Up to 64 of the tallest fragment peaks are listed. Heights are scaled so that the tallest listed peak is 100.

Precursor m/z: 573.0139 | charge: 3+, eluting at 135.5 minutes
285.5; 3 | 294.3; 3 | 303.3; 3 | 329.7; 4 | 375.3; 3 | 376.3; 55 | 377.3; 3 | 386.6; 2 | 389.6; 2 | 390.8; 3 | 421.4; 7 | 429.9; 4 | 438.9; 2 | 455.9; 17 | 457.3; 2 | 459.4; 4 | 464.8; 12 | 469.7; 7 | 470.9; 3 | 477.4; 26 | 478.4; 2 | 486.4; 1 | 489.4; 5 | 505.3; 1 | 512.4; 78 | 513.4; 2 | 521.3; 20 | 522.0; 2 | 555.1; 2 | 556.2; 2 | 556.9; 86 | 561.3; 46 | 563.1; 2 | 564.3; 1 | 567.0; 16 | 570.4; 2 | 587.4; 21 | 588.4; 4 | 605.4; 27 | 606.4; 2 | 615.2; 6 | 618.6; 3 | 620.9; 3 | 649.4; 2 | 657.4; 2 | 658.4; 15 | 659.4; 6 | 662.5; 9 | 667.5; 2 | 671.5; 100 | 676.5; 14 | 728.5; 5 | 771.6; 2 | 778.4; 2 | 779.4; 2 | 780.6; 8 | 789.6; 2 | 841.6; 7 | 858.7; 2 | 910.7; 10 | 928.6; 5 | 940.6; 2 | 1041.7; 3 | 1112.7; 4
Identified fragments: 303.3 (y3++); 376.3 (y1); 377.3 (y1 isotope); 421.4 (b6++); 455.9 (b7-H2O++); 459.4 (y2-H2O); 464.8 (b7++); 477.4 (y2); 478.4 (y2 isotope); 512.4 (b8-H2O++); 521.3 (b8++); 556.9 (b9++); 567.0 (precursor-H2O+++); 587.4 (y9++ or y3-H2O); 605.4 (y3); 606.4 (y3 isotope); 620.9 (b10++); 658.4 (y4-H2O); 662.5 (b11-H2O++); 671.5 (b11++); 676.5 (y4); 728.5 (b5); 841.6 (b6); 910.7 (b7-H2O); 928.6 (b7); 1041.7 (b8); 1112.7 (b9)
Putative peptide: (tmt)-AQDLALSLAQTK(tmt)
Match probability: 0.99
Molecular formula: C70[13C]8H135N17[15N]2O23 | Precursor mass error: +0.7 ppm | Matched intensity: 79% | Cleavages seen: 7 of 11 | Observed mass: 1716.020 Da | Residues whose order the peaks leave open: A1-A5

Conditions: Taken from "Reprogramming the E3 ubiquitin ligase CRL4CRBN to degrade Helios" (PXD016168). Sample source (organism): Homo sapiens. The sample: run type: fraction series; strain: Jurkat; material: cells; health: T-cell acute lymphoblastic leukemia cell line; time: 4 hours; tmt channels: vehicle (DMSO) x3, ALV1 1 µM, ALV2 1 µM; fraction: 14. Enzyme used for proteolysis: trypsin. Which instrument and fragmentation? Orbitrap Fusion Lumos and CID. Expect fragment mass errors of up to 0.5 m/z.